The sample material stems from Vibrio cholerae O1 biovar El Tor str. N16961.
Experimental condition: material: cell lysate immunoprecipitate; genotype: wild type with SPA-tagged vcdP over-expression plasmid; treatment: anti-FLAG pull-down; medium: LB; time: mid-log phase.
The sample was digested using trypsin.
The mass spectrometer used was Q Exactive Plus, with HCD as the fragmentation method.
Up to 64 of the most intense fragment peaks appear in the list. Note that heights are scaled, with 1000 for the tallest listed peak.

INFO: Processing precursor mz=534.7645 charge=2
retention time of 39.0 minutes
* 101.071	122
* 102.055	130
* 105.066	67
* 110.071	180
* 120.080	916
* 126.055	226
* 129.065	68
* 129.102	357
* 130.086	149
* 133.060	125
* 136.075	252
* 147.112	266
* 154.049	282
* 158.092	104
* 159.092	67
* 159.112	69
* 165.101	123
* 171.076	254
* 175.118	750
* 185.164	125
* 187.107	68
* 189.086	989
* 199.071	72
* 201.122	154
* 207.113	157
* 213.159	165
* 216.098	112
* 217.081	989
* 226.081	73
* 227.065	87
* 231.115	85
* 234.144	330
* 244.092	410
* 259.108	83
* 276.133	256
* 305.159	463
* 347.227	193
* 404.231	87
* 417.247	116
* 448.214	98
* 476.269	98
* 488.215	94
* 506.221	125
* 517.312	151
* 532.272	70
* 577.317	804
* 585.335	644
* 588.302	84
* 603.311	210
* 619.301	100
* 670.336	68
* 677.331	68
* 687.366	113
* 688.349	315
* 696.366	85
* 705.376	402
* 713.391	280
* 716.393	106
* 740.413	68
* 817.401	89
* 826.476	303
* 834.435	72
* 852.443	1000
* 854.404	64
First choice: SEFQTEISK
Assignment confidence: 99%
Modified residues: none
Calculated mass: 1067.5135 Da
Mass error: +0.9 ppm
Explained intensity: 52%
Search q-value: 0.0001
Observed mass: 1067.514 Da
Ions assigned: {"147.112": "y1", "234.144": "y2", "347.227": "y3", "476.269": "y4", "577.317": "y5", "705.376": "y6", "852.443": "y7", "217.081": "b2", "129.102": "y1-H2O", "130.086": "y1-NH3", "687.366": "y6-H2O", "688.349": "y6-NH3", "834.435": "y7-H2O", "199.071": "b2-H2O", "189.086": "a2", "201.122": "IS internal", "276.133": "FQ internal", "506.221": "EFQT internal", "101.071": "immonium Q", "102.055": "immonium E", "120.080": "immonium F"}